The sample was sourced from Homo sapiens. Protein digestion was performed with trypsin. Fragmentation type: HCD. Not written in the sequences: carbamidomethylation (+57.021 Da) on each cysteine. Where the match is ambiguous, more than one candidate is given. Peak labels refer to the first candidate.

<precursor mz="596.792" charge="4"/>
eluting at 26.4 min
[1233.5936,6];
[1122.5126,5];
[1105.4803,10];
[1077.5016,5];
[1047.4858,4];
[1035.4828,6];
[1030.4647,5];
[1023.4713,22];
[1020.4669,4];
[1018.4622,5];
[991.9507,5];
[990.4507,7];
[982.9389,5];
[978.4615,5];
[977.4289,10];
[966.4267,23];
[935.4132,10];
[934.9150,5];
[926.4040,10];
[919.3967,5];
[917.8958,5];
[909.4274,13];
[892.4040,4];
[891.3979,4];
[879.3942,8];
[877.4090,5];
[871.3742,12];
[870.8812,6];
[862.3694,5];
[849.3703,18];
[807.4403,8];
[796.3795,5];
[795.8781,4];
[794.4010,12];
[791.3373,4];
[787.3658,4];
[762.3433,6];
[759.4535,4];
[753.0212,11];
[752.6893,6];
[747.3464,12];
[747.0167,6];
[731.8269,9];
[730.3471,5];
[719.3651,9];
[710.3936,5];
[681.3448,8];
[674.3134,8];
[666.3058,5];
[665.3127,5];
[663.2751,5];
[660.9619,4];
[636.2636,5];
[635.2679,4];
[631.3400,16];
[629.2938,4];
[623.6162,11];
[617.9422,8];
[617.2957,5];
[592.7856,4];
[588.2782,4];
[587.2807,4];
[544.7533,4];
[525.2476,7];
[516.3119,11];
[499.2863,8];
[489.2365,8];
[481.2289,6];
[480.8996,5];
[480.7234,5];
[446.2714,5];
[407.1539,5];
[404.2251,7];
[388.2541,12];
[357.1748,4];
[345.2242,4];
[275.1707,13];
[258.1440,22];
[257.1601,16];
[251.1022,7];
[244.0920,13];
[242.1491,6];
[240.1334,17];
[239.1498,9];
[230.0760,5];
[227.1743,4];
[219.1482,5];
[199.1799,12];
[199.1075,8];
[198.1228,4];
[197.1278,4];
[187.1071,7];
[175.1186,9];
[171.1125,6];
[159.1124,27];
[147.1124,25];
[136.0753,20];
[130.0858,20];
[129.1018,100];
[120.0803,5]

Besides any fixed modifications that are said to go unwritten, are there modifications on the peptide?
None.

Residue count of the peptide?
Its length is 19 residues.

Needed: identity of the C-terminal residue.
Lysine (K).

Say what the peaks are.
129.1018 = y1-H2O | 147.1124 = y1 | 258.1440 = y2-NH3 | 1023.4713 = y8 | 136.0753 = Y immonium | 130.0858 = y1-NH3 | 631.3400 = y5 | 257.1601 = y2-H2O | 909.4274 = y7 | 275.1707 = y2 | 794.4010 = y6 | 388.2541 = y3 | 516.3119 = y4 | 623.6162 = b15^3 | 753.0212 = y18^3+i | 935.4132 = b15^2+i | 926.4040 = b15-NH3^2 | 489.2365 = b8^2 | 199.1075 = b2-NH3 | 499.2863 = y4-NH3 | 681.3448 = b11^2 | 1233.5936 = b10 | 1035.4828 = y16^2 | 481.2289 = b8-NH3^2+i | 752.6893 = y18^3 | 480.7234 = b8-NH3^2 | 407.1539 = internal YDQ | 617.2957 = b10^2 | 934.9150 = b15^2 | 796.3795 = b13^2+i | 877.4090 = b14^2 | 120.0803 = F immonium | 666.3058 = b16^3 | 892.4040 = y7-NH3 | 795.8781 = b13^2 | 544.7533 = b9-NH3^2 | 787.3658 = b13-NH3^2 | 198.1228 = b2-H2O | 357.1748 = internal DQL

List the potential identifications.
1) KSVEDRFDQQKNDYDQLQK (confidence 99%)

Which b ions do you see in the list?
b8, b10, b11, b13, b14, b15 and b16.